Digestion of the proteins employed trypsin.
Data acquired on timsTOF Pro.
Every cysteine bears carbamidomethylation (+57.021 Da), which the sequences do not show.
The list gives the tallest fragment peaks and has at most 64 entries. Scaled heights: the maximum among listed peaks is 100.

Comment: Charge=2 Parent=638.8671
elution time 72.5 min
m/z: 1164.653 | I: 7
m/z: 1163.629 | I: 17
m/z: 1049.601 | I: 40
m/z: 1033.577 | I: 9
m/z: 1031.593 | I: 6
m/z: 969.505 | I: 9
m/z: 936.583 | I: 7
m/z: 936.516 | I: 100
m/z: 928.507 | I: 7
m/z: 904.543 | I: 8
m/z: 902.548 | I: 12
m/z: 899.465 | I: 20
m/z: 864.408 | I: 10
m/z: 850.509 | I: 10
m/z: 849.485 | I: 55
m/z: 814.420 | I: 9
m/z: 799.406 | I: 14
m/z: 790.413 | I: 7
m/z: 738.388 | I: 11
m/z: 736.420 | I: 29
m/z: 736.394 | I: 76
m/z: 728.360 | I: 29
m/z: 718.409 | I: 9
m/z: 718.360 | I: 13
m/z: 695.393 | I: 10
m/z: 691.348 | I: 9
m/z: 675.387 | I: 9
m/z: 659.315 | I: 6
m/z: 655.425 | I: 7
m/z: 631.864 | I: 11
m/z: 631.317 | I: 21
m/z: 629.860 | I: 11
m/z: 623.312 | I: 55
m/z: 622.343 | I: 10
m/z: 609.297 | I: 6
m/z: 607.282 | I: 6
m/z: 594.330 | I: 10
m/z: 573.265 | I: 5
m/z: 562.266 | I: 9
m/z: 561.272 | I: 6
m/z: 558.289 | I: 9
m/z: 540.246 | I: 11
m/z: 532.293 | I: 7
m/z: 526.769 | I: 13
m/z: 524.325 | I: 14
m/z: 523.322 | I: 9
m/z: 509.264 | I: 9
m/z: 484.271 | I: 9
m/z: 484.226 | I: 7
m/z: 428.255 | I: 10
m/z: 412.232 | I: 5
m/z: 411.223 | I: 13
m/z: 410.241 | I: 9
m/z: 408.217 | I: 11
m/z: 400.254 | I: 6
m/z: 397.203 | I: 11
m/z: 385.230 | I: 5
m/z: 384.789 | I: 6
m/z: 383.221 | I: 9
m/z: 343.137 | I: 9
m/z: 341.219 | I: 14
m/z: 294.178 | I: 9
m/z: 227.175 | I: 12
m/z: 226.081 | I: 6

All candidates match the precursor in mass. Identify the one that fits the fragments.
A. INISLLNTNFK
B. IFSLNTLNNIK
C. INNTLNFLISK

INISLLNTNFK, choice A. b and y ions that find a matching peak: 11 for A, 1 for B and 2 for C.

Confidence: very strong
Peaks accounted for: {"294.18": "y2", "408.22": "y3", "509.26": "y4", "623.31": "y5", "736.39": "y6", "849.49": "y7", "936.52": "y8", "1049.60": "y9", "1163.63": "y10", "341.22": "b3", "428.26": "b4", "1031.59": "y9-H2O", "410.24": "b4-H2O", "411.22": "b4-NH3", "523.32": "b5-H2O", "400.25": "a4", "629.86": "p-H2O++", "227.18": "internal LL"}